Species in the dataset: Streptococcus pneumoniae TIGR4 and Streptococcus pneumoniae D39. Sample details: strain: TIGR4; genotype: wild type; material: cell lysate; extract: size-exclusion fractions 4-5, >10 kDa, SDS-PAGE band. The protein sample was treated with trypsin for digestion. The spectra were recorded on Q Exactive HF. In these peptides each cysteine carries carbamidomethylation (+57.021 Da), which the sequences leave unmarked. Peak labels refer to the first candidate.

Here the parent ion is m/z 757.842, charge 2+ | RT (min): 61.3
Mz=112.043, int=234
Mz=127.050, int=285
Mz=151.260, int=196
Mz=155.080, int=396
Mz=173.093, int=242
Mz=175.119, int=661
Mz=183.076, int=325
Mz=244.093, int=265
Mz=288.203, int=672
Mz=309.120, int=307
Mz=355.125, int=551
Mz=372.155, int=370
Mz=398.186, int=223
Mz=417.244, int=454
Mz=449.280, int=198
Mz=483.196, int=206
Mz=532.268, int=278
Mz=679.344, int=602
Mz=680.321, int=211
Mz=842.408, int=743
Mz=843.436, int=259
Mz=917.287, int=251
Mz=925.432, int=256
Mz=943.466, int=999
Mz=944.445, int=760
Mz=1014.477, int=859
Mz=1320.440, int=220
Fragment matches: 173.09 is a2; 175.12 is y1; 183.08 is b2-H2O; 244.09 is int(DQ); 288.20 is y2; 355.13 is b4-H2O; 417.24 is y3; 532.27 is y4; 679.34 is y5; 842.41 is y6; 925.43 is y7-H2O; 943.47 is y7; 1014.48 is y8
Rank 1: EAGDQATYFDEIR
Certainty: very high
Elemental formula: C65H95N17O25; Explained intensity: 63%; Bonds covered: 8 of 12; Precursor neutral mass: 1513.669 Da; Stretches of unproven order: E1-Q5